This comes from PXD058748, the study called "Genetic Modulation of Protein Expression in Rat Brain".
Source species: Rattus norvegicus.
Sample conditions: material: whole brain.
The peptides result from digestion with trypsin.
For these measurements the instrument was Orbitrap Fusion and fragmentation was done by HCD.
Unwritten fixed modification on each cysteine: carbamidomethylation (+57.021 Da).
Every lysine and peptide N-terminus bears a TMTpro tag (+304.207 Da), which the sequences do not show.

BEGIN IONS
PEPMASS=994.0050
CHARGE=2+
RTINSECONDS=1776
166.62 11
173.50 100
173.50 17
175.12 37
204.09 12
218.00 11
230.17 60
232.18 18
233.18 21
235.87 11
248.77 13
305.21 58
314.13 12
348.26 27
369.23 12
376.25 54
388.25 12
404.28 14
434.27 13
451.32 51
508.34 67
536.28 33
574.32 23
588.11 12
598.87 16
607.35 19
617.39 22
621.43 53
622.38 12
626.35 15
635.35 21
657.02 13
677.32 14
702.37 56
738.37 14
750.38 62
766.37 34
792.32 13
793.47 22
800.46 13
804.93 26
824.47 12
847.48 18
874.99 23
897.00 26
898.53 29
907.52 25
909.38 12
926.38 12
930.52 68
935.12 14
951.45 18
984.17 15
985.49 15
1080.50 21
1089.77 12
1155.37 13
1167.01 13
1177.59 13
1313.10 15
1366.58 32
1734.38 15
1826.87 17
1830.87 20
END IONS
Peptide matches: {"ACVDSNENGDLGK": "99%"}
Modified residues: only the fixed ones
Molecular formula: C69[13C]14H137N19[15N]4O30S
Monoisotopic mass: 1985.9974 Da
Mass error: -1.0 ppm
Matched intensity: 37%
Bond coverage: 10 of 12
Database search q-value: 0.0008
Protein: Tripeptidyl-peptidase 2 (Tpp2, Q64560)
Taxon: Rattus norvegicus
Assigned peaks: y1 at 451.32, y2 at 508.34, y3 at 621.43, y5 at 793.47, y6 at 907.52, b1 at 376.25, b2 at 536.28, b3 at 635.35, b4 at 750.38, b6 at 951.45, b7 at 1080.50, b10 at 1366.58, a1 at 348.26, a3 at 607.35, precursor-NH3^2 at 985.49, cleaved tag at 305.21